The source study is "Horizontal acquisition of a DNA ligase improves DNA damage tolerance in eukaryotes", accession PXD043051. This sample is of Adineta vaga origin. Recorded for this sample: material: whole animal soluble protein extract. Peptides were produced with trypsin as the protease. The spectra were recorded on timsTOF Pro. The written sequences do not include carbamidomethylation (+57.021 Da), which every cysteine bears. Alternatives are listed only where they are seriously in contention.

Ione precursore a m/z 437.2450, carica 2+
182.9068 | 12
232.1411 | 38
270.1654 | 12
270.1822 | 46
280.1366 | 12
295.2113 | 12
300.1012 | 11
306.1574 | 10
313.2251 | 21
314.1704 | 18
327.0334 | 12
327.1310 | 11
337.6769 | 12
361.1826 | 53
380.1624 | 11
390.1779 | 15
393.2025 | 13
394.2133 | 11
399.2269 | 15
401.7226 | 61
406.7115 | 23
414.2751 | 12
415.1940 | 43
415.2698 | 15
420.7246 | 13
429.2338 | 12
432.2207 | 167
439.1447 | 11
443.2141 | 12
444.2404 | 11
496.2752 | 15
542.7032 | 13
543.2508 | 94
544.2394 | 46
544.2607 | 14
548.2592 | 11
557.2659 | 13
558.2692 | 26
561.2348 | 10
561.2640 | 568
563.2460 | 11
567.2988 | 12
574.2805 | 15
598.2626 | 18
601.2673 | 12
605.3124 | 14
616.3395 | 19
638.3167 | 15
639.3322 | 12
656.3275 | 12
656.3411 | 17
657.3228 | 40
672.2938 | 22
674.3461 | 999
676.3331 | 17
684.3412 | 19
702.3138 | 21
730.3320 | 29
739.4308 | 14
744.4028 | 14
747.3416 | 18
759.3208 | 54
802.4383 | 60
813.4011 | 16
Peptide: AKLEAEGR
ID confidence: confident, 99%
Modified residues: none
Calculated mass: 872.4716 Da
Precursor mass error: +4.4 ppm
Explained intensity: 75%
Backbone bonds with an ion: 6 of 7
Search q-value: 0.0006
Residues whose order the peaks leave open: G7-R8
Peak identities: 674.3461 y6 | 561.2640 y5 | 432.2207 y4 | 543.2508 y5-H2O | 401.7226 y7 2+ | 802.4383 y7 | 361.1826 y3 | 544.2394 y5-NH3 | 415.1940 y4-NH3 | 657.3228 y6-NH3 | 232.1411 y2 | 313.2251 b3 | 314.1704 LEA internal | 656.3411 y6-H2O | 496.2752 b5-NH3 | 443.2141 LEAE internal | 337.6769 y6 2+ | 295.2113 b3-H2O